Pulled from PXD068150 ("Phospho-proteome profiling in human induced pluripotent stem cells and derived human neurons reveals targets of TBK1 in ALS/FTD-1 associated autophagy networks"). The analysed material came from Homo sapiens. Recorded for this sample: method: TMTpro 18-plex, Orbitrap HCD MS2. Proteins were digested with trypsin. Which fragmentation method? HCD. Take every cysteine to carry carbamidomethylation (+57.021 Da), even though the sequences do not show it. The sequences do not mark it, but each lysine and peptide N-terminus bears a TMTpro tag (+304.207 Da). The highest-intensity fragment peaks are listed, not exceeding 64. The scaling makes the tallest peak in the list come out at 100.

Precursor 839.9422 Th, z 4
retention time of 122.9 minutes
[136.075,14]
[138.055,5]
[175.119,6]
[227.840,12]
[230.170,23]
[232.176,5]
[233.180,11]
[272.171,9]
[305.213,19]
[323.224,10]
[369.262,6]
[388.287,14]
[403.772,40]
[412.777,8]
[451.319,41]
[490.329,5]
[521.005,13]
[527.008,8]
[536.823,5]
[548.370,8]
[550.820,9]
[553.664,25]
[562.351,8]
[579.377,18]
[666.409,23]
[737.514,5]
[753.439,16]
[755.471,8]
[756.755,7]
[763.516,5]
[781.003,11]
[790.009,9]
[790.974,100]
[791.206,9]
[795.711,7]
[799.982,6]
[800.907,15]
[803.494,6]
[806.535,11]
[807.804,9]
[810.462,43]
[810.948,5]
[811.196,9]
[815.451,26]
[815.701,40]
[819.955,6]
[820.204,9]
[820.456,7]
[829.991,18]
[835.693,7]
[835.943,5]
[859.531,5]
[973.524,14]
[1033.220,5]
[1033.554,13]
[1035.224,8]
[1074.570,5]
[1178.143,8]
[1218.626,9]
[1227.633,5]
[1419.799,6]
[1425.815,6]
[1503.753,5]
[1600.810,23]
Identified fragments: y1 +K = 451.319 | y2 +Q = 579.377 | y3 +S = 666.409 | y4 +S = 753.439 | y5 +G = 810.462 | y6 +Y = 973.524 | y7 +T = 1074.570 | y9 +GS = 1218.626 | y12 +PST = 1503.753 | y13 +P = 1600.810 | y13 2+ = 800.907 | b1 +K = 737.514 | b1 2+ = 369.262 | b4 2+ +S[+79.9663]PV = 550.820 | y2-NH3 = 562.351 | y18-H3PO4 2+ = 1178.143 | b2-H3PO4 = 806.535 | b2-H3PO4 2+ = 403.772 | b7-H3PO4 2+ = 829.991 | parent-H3PO4 4+ = 815.451 | parent-NH3 4+ = 835.693 | internal GK = 490.329 | imm(Y) = 136.075 | cleaved tag = 305.213 | parent-H3PO4 4+ isotope = 815.701 | parent-NH3 4+ isotope = 835.943
Proposed peptide: KS[+79.9663]PVGKS[+79.9663]PPSTGSTYGSSQK (prob. 90%)
Mods: phosphorylation on S2 and phosphorylation on S7 | Molecular formula: C116[13C]28H240N28[15N]8O49P2 | Share of listed intensity explained: 51% | Cleavages seen: 12 of 19 | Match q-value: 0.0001 | Taxon: Homo sapiens | Measured neutral mass: 3355.740 Da | Stretches of unproven order: S2-V4, G5-S7, P9-T11, G12-S13